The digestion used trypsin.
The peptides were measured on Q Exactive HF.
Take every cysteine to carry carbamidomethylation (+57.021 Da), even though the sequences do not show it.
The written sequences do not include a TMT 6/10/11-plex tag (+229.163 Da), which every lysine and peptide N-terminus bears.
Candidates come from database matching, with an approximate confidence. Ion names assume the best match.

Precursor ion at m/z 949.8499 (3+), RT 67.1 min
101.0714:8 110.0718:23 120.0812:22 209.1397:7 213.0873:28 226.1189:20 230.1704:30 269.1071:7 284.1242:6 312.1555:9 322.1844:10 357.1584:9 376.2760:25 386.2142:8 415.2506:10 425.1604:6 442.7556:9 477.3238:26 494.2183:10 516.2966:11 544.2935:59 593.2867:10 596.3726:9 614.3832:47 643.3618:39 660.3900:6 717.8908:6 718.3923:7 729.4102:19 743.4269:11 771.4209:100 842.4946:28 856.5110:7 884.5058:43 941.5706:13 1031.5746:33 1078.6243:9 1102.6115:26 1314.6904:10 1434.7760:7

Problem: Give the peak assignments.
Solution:
y1	376.2760
y2	477.3238
y3	614.3832
y4	729.4102
y5	842.4946
y6	941.5706
y7	1078.6243
y10	1434.7760
y10++	717.8908
b3	415.2506
b4	544.2935
b5	643.3618
b6	771.4209
b7	884.5058
b8	1031.5746
b9	1102.6115
b11	1314.6904
y3-H2O	596.3726
a4	516.2966
a6	743.4269
a7	856.5110
int. PD	213.0873
int. PQ	226.1189
int. MH	269.1071
int. APD	284.1242
int. PDV	312.1555
int. PQM	357.1584
int. PQMH	494.2183
int. PQMHV	593.2867
Imm-Q	101.0714
Imm-H	110.0718
Imm-F	120.0812
intact tag	230.1704
y10++ isotope	718.3923

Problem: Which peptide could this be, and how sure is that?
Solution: GGAEVQIFAPDVPQMHVIDHTK (prob. 99%)

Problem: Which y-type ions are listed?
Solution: y1, y2, y3, y4, y5, y6, y7 and y10.